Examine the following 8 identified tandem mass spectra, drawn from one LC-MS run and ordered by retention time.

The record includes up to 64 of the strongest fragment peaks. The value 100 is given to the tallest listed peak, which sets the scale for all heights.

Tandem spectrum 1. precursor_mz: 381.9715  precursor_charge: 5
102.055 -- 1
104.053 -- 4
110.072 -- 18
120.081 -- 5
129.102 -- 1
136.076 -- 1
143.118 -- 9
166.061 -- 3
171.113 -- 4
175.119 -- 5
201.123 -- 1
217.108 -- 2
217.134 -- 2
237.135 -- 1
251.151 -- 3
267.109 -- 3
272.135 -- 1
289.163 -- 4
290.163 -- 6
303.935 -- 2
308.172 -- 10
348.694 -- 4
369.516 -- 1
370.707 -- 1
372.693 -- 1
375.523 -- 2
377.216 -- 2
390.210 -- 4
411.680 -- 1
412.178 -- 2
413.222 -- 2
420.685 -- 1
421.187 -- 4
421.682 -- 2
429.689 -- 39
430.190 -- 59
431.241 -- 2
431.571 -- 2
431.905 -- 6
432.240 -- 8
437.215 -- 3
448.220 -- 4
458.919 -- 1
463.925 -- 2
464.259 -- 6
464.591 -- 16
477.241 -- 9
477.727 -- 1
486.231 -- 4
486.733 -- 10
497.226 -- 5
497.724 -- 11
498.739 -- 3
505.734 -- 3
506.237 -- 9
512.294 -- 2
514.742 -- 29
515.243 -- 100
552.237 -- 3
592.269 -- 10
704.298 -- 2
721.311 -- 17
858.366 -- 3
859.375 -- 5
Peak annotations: 175.12 (y1 +R), 413.22 (y3 +HT), 512.29 (y4 +V), 370.71 (y6^2 +DL), 237.14 (b2 +VH), 110.07 (immonium H)
Best hit: VHC[Carbamidomethyl]C[Carbamidomethyl]PHGASC[Carbamidomethyl]DLVHTR (good, 90%)
Mods: carbamidomethylation on C3, carbamidomethylation on C4 and carbamidomethylation on C10
Theoretical neutral mass: 1904.8192 Da
Cleavages seen: 5 of 15
Protein's organism: Mus musculus
Neutral mass: 1904.821 Da
Probably co-isolated: LGIHEDSTNR (3+, m/z 381.19): 171.11 (b2), 289.16 (y2), 390.21 (y3), 477.24 (y4), 592.27 (y5), 721.31 (y6), 858.37 (y7)

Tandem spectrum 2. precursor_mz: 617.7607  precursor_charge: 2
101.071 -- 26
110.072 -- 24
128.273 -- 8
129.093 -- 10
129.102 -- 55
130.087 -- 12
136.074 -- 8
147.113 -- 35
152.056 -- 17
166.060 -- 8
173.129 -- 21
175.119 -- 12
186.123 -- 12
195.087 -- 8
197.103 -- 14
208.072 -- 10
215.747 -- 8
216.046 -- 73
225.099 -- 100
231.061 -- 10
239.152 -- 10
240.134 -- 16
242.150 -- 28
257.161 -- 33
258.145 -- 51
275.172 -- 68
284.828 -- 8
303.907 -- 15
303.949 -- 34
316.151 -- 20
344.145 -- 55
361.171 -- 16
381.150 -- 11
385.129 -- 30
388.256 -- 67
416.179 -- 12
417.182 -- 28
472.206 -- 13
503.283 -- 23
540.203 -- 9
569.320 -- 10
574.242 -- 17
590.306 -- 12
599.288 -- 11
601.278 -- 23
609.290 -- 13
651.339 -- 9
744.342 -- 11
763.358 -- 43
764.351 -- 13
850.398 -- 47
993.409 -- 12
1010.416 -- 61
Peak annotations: 175.12 (y1 +R), 763.36 (y6), 850.40 (y7 +S), 1010.42 (y8 +C[Carbamidomethyl]), 574.24 (y9^2 +H), 225.10 (b2 +SH), 385.13 (b3 +C[Carbamidomethyl]), 417.18 (y7-NH3^2), 197.10 (a2), 110.07 (immonium H)
Best hit: SHC[Carbamidomethyl]SPSPC[Carbamidomethyl]FR (firm, 99%)
Mods: carbamidomethylation on C3 and carbamidomethylation on C8
Theoretical neutral mass: 1233.5019 Da
Cleavages seen: 5 of 9
Protein's organism: Mus musculus
Neutral mass: 1233.507 Da

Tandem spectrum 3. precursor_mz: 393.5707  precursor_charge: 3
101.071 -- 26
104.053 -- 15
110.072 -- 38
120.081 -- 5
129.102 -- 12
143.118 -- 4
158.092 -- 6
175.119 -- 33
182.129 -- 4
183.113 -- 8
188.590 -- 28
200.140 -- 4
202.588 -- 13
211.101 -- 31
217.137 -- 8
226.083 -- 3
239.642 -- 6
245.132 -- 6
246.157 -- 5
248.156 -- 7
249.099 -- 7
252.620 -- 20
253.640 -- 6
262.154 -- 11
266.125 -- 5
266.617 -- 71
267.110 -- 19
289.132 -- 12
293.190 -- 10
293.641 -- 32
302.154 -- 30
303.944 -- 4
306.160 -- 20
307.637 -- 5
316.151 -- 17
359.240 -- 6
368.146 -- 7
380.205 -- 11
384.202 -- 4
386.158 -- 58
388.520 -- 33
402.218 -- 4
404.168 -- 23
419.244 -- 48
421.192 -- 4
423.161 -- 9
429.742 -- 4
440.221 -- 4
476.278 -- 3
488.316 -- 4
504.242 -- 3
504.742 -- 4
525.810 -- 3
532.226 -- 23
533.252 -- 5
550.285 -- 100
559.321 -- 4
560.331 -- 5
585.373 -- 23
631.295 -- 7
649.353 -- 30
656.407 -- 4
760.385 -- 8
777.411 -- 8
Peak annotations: 175.12 (y1 +R), 488.32 (y4 +SLL), 585.37 (y5 +P), 293.19 (y5^2), 656.41 (y6 +A), 476.28 (y9^2 +ASH), 525.81 (y10^2 +V), 262.15 (b5^2), 158.09 (y1-NH3), 253.64 (b5-NH3^2), 110.07 (immonium H)
Best hit: KVASHAPSLLR (good, 90%)
Mods: none
Theoretical neutral mass: 1177.6931 Da
Cleavages seen: 6 of 10
Protein's organism: Mus musculus
Neutral mass: 1177.690 Da
Probably co-isolated: HEHQVMLMR (3+, m/z 394.20): 267.11 (b2), 306.16 (y2), 404.17 (b3), 419.24 (y3), 532.23 (b4), 550.29 (y4), 631.30 (b5), 649.35 (y5), 777.41 (y6)

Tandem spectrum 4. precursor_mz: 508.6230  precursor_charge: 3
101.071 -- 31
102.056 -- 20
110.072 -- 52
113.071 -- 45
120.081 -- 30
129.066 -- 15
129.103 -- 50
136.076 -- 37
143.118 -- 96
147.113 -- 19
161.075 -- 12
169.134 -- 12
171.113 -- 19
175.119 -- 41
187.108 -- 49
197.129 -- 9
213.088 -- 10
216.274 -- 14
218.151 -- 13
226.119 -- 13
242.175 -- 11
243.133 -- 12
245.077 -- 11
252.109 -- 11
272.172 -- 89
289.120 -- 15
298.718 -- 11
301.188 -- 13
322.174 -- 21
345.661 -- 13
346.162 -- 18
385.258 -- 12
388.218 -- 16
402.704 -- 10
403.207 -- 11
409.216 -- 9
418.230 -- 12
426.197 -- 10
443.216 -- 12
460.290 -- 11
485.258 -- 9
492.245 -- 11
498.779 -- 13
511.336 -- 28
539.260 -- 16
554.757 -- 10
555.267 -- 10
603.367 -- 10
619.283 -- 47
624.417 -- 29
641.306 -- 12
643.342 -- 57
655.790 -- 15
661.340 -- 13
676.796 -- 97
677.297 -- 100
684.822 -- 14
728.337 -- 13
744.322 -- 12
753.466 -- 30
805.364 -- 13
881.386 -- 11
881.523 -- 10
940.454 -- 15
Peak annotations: 147.11 (y1 +K), 218.15 (y2 +A), 418.23 (y4 +AE), 643.34 (y6 +PQ), 322.17 (y6^2), 511.34 (b4), 624.42 (b5 +L), 753.47 (b6 +E), 881.52 (b7 +Q), 129.10 (y1-H2O), 101.07 (immonium Q), 102.06 (immonium E)
Best hit: LRQLLEQPQAEAK (good, 90%)
Mods: none
Theoretical neutral mass: 1522.8467 Da
Cleavages seen: 7 of 12
Protein's organism: Mus musculus
Neutral mass: 1522.847 Da

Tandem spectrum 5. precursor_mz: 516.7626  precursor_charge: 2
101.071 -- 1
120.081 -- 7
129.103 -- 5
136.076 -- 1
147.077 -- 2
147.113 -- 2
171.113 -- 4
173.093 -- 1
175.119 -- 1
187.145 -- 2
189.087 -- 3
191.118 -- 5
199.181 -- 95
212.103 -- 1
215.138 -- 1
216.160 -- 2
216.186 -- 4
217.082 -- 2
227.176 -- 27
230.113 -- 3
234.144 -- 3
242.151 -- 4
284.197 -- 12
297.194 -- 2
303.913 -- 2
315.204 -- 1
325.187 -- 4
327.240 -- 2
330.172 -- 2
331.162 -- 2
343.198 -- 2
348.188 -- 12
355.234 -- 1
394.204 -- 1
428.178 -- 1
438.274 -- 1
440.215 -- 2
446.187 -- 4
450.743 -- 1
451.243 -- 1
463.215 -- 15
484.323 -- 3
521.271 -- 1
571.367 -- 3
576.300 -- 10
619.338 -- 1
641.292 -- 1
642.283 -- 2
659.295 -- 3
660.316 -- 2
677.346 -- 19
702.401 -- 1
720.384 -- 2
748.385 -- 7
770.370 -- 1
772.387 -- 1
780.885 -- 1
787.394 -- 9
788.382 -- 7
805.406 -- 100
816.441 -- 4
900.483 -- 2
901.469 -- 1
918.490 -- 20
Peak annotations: 175.12 (y1 +R), 484.32 (y4 +PVL), 571.37 (y5 +S), 702.40 (y6 +M), 816.44 (y7 +N), 217.08 (b2 +SE), 189.09 (a2)
Best hit: SENMSPVLR (good, 90%)
Mods: none
Theoretical neutral mass: 1031.5070 Da
Cleavages seen: 5 of 8
Protein's organism: Mus musculus
Neutral mass: 1031.511 Da
Probably co-isolated: ILGATIDNSK (2+, m/z 516.29): 147.11 (y1), 227.18 (b2), 234.14 (y2), 284.20 (b3), 348.19 (y3), 355.23 (b4), 463.22 (y4), 576.30 (y5), 677.35 (y6), 748.39 (y7), 805.41 (y8), 918.49 (y9)

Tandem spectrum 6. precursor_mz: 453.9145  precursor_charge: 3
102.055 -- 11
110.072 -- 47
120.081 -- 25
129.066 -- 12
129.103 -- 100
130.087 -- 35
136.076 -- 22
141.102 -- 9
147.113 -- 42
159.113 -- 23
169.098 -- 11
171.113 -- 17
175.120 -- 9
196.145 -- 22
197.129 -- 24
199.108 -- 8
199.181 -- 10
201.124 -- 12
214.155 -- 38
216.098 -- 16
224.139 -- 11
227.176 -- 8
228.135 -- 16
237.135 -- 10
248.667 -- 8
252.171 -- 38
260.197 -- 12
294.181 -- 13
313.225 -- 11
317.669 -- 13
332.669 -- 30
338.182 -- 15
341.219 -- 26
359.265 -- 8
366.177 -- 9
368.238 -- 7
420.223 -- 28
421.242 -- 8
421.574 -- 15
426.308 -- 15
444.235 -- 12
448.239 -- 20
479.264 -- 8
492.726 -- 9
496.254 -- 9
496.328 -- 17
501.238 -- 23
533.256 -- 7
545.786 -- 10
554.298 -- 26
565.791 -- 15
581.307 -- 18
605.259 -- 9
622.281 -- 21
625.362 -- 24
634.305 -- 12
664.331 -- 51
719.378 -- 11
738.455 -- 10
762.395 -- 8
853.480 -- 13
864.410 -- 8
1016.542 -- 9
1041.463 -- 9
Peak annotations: 147.11 (y1 +K), 260.20 (y2 +I), 359.27 (y3 +V), 496.33 (y4 +H), 248.67 (y4^2), 625.36 (y5 +E), 738.46 (y6 +I), 853.48 (y7 +D), 1016.54 (y8 +Y), 565.79 (y9^2 +N), 622.28 (b5), 864.41 (b7 +IE), 501.24 (b8^2 +H), 129.10 (y1-H2O), 130.09 (y1-NH3), 605.26 (b5-NH3), 492.73 (b8-NH3^2), 448.24 (precursor-NH3^3), 366.18 (internal EHV), 479.26 (internal IEHV), 102.06 (immonium E), 110.07 (immonium H), 136.08 (immonium Y)
Best hit: KTNYDIEHVIK (firm, 99%)
Mods: none
Theoretical neutral mass: 1358.7194 Da
Cleavages seen: 9 of 10
Protein's organism: Mus musculus
Neutral mass: 1358.722 Da

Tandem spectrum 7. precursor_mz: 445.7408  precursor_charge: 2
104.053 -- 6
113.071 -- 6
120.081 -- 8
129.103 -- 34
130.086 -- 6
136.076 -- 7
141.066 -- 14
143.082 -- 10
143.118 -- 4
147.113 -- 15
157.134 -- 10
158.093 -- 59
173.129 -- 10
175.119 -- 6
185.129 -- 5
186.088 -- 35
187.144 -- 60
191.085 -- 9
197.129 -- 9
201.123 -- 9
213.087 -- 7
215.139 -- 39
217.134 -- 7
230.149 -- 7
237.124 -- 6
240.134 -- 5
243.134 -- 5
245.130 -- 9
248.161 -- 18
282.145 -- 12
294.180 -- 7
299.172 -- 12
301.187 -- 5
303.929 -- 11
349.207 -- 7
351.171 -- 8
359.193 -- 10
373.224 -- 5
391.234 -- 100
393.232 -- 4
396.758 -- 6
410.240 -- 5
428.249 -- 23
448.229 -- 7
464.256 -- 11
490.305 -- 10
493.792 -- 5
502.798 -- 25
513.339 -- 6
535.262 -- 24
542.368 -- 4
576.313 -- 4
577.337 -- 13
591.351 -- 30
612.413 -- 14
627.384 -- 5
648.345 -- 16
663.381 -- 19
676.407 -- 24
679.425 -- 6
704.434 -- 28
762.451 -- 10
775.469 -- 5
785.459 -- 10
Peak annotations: 175.12 (y1 +R), 448.23 (y3 +SW), 535.26 (y4 +S), 648.35 (y5 +L), 243.13 (b2 +EL), 158.09 (y1-NH3), 215.14 (a2)
Best hit: ELLSSWR (good, 90%)
Mods: none
Theoretical neutral mass: 889.4658 Da
Cleavages seen: 4 of 6
Protein's organism: Mus musculus
Neutral mass: 889.467 Da
Probably co-isolated: NAITVPFK (2+, m/z 445.26): 147.11 (y1), 186.09 (b2), 294.18 (y2), 299.17 (b3), 391.23 (y3), 490.31 (y4), 591.35 (y5), 704.43 (y6), 775.47 (y7)

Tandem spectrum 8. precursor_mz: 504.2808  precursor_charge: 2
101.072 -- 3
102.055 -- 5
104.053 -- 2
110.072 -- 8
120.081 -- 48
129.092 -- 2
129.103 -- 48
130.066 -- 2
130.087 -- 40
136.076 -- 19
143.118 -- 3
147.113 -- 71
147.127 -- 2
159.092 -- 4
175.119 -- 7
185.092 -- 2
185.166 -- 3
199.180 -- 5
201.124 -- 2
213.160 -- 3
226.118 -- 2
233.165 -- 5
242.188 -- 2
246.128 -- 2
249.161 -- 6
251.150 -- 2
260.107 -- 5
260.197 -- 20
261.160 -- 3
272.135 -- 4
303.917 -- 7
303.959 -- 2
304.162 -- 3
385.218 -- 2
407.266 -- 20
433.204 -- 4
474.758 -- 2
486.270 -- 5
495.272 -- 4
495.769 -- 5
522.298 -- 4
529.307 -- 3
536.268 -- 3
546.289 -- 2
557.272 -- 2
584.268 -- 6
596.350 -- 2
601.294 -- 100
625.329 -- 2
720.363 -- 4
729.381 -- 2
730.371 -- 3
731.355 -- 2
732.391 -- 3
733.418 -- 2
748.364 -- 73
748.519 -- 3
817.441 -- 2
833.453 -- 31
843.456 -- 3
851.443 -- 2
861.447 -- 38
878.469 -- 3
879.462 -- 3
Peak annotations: 147.11 (y1 +K), 260.20 (y2 +L), 407.27 (y3 +F), 522.30 (y4 +D), 851.44 (y7 +DLT), 272.14 (b2 +RD), 385.22 (b3 +L), 486.27 (b4 +T), 601.29 (b5 +D), 748.36 (b6 +F), 861.45 (b7 +L), 129.10 (y1-H2O), 130.09 (y1-NH3), 242.19 (y2-H2O), 584.27 (b5-NH3), 720.36 (a6), 833.45 (a7), 495.27 (precursor-H2O^2), 495.77 (precursor-NH3^2), 233.17 (internal FL-CO), 261.16 (internal FL), 120.08 (immonium F)
Best hit: RDLTDFLK (firm, 99%)
Mods: none
Theoretical neutral mass: 1006.5447 Da
Cleavages seen: 7 of 7
Protein's organism: Mus musculus
Neutral mass: 1006.547 Da

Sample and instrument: The sample material stems from Mus musculus. Recorded for this sample: genotype: wild type; health: healthy. Enzyme: trypsin. How were the spectra acquired? On Q Exactive HF-X, using HCD.